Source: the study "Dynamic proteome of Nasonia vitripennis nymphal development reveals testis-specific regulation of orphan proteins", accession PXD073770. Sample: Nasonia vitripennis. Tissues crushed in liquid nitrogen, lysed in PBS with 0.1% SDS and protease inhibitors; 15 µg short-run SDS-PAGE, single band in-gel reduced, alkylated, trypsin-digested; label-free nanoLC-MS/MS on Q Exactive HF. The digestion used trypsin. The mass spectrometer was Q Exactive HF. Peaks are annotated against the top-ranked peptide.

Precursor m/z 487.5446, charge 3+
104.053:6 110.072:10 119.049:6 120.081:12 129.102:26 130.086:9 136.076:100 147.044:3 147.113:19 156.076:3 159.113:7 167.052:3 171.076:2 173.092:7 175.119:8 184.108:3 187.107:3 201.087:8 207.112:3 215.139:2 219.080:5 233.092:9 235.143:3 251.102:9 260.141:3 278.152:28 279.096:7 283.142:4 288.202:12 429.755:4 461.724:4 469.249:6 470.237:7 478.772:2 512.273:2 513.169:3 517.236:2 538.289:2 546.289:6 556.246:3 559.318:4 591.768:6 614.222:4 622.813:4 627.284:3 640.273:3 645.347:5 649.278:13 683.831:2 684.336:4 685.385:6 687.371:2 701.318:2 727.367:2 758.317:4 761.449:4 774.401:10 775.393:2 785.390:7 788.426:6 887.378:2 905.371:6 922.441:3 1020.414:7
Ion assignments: 147.113: y1, 278.152: y2, 556.246: y4, 684.336: y5, 785.390: y6, 922.441: y7, 461.724: y7^2, 591.768: y9^2, 649.278: y10^2, 279.096: b2, 905.371: b7, 129.102: y1-H2O, 130.086: y1-NH3, 260.141: y2-H2O, 517.236: y8-H2O^2, 640.273: y10-H2O^2, 887.378: b7-H2O, 251.102: a2, 104.053: imm(M), 110.072: imm(H), 136.076: imm(Y)
Sequence: YDMEHTKYDMK
Match probability: 0.99
Modifications: none; Molecular formula: C63H93N15O21S2; Calculated mass: 1459.6112 Da; Share of listed intensity explained: 58%; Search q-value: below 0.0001; Protein match: Uncharacterized protein (A0A7M7TCF4); Protein positions: 25-35; Taxon: Nasonia vitripennis; Observed mass: 1459.612 Da; Residues the ladder does not order: M3-E4, Y8-D9